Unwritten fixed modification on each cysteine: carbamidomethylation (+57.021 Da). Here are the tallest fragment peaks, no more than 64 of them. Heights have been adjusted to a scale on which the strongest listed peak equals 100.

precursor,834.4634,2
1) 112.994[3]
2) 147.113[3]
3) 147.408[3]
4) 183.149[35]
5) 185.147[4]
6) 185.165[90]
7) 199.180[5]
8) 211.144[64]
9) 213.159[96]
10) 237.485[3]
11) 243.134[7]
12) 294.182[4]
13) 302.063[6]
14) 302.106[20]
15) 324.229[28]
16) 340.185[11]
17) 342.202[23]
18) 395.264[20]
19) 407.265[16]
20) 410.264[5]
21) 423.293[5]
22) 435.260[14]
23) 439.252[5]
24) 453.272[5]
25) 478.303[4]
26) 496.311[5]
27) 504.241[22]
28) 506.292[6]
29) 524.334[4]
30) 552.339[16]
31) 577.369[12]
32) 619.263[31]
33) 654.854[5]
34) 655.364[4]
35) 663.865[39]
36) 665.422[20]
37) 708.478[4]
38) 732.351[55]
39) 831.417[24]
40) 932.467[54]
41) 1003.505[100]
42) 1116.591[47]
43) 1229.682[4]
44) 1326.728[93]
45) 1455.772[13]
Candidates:
1) VLEPLIATVLDNNEK (99%)
Mods: none | Formula: C74H126N18O25 | Calculated monoisotopic mass: 1666.9142 Da | Error: -1.1 ppm | Explained intensity: 88% | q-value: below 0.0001 | Protein: Aspartyl/glutamyl-tRNA(Asn/Gln) amidotransferase subunit B (gatB, A0A3Q8CX12) | Location: 418-432 | Stretches of unproven order: V1-L2, N12-E14
Ions assigned:
y9	1003.51
b2	213.16
y12	1326.73
a2	185.17
internal PL	211.14
y6	732.35
y8	932.47
y10	1116.59
y12(2+)	663.87
internal PL-28	183.15
y5	619.26
internal PLI	324.23
y7	831.42
b3	342.20
y4	504.24
internal PLIA	395.26
b6	665.42
b5	552.34
y13	1455.77
internal LEP	340.19
internal LE	243.13
y12-18(2+)	654.85
b4	439.25
internal PLIAT	496.31
internal LEPL	453.27
y11	1229.68
y1	147.11

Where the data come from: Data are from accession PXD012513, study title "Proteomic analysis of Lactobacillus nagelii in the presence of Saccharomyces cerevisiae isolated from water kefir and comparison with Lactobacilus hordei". Recorded for this sample: organism: Liquorilactobacillus hordei; strain: TMW 1.1822; material: whole culture cells; treatment: none (single culture); time: 10 hour; medium: water kefir medium. The peptides come from proteins digested with trypsin. The fragmentation method was HCD, and the measurements were made on Q Exactive HF.